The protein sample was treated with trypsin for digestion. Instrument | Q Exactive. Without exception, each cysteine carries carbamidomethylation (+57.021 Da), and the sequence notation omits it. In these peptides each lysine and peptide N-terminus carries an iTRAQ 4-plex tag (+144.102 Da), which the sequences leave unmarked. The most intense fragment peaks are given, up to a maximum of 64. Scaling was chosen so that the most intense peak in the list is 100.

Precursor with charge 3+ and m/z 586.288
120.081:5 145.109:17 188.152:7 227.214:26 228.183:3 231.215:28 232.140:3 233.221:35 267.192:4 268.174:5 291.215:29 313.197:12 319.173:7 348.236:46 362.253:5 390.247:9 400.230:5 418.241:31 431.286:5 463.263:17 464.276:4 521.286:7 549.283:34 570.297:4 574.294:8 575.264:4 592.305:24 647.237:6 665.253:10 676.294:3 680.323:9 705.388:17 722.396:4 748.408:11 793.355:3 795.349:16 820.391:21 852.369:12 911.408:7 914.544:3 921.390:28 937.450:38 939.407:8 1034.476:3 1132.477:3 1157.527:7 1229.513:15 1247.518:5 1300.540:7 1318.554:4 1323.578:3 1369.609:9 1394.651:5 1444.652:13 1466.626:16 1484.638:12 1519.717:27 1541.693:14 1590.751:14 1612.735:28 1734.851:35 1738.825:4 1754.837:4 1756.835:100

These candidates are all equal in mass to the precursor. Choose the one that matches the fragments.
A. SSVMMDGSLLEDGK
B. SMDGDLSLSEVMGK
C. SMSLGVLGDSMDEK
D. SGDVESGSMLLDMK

The answer is A, SSVMMDGSLLEDGK.

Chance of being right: 0.90
Interpreted peaks:
mz,ion
145.11,tag ion
232.14,b1
291.22,y1
319.17,b2
348.24,y2
390.25,a3
400.23,b3-H2O
418.24,b3
463.26,y3
521.29,a4
549.28,b4
574.29,y4-H2O
592.31,y4
680.32,b5
705.39,y5
795.35,b6
852.37,b7
911.41,a8
921.39,b8-H2O
939.41,b8
1034.48,b9-H2O